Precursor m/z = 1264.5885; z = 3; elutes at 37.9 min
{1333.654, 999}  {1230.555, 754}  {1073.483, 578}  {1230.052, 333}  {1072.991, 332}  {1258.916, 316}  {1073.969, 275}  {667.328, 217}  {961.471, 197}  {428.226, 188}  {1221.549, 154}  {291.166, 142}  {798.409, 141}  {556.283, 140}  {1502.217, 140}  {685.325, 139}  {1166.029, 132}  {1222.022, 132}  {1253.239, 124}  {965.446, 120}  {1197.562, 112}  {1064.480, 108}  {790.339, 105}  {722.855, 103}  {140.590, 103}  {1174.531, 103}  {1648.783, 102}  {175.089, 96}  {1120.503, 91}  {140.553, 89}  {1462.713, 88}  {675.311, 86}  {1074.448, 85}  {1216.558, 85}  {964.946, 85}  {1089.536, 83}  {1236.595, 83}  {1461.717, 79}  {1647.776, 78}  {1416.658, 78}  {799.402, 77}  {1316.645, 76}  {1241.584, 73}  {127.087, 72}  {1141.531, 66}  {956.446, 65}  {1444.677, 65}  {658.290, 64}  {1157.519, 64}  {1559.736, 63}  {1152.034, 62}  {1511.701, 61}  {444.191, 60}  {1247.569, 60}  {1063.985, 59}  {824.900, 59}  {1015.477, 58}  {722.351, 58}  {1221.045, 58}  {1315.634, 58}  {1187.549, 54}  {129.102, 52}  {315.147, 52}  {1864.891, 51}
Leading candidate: AMGTTNVDSSRFKDSMSITDWQPFQYLEQHGSK, probability 99%
PTMs: none | Monoisotopic mass: 3790.7356 Da | Mass error: +2.1 ppm | Intensity explained: 70% | Bonds covered: 17 of 32 | Protein match: Peptidase M16 domain protein (Amuc_0576, B2UPD6) | Organism: Akkermansia muciniphila | Measured neutral mass: 3790.744 Da
Peak annotations: 291.17: y3, 428.23: y4, 556.28: y5, 685.33: y6, 798.41: y7, 961.47: y8, 1089.54: y9, 1236.60: y10, 1333.65: y11, 667.33: y11^2+, 1461.72: y12, 1647.78: y13, 1141.53: y19^2+, 675.31: b7, 790.34: b8, 1120.50: b11, 964.95: b18^2+, 1015.48: b19^2+, 1072.99: b20^2+, 1166.03: b21^2+, 1230.05: b22^2+, 129.10: y1-H2O, 1315.63: y11-H2O, 1444.68: y12-NH3, 722.35: y12-H2O^2+, 444.19: b5-H2O, 658.29: b7-NH3, 1063.99: b20-H2O^2+, 1157.52: b21-NH3^2+, 1221.05: b22-H2O^2+, 1221.55: b22-NH3^2+, 175.09: a2, 1258.92: parent-NH3^3+, 315.15: int(WQ), 965.45: b18^2+ iso1, 1064.48: b20-H2O^2+ iso1, 1230.56: b22^2+ iso1, 1316.65: y11-H2O iso1, 1462.71: y12 iso1, 1648.78: y13 iso1

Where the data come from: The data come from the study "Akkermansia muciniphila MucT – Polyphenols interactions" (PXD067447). The sample material stems from Akkermansia muciniphila ATCC BAA-835. The sample: strain: MucT (ATCC BAA-835); material: cells; medium: basal medium; treatment: vehicle control; time: 21 h. The digesting enzyme was trypsin. The measurements used Orbitrap Exploris 480 as the mass spectrometer and HCD for fragmentation.